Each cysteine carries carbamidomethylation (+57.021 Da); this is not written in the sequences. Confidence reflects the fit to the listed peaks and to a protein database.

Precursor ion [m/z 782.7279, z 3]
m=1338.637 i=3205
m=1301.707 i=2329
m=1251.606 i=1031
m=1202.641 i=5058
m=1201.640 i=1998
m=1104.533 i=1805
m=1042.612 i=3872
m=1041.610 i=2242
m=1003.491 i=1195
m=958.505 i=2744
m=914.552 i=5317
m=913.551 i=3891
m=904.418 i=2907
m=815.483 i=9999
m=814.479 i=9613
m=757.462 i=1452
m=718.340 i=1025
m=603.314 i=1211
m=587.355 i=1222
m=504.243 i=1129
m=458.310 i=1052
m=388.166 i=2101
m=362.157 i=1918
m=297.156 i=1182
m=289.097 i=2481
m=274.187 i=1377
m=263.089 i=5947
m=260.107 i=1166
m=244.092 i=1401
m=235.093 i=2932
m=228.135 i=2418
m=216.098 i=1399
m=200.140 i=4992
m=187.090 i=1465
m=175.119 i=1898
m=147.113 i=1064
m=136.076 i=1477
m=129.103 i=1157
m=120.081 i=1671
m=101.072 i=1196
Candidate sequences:
1) TNVAFHFTASPSQPQYFLYK (prob. 60%)
Observed mass: 2345.162 Da
Fragment ions: 101.072 = Imm-Q | 120.081 = Imm-F | 129.103 = y1-H2O | 136.076 = Imm-Y | 147.113 = y1 | 216.098 = b2 | 297.156 = b3-H2O | 958.505 = y7
Likely interfering peptide: NISFTVWDVGGQDK/2 at m/z 783.38, with 228.135 = b2 | 504.243 = y5 | 603.314 = y6 | 718.340 = y7 | 904.418 = y8 | 1003.491 = y9 | 1104.533 = y10 | 1251.606 = y11 | 1338.637 = y12

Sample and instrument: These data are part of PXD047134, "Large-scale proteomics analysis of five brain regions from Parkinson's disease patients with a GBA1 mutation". The material is from Homo sapiens. Recorded for this sample: material: brain tissue; clinical group: idiopathic Parkinson's disease. Proteolysis was carried out with trypsin. Acquisition: HCD on Q Exactive HF.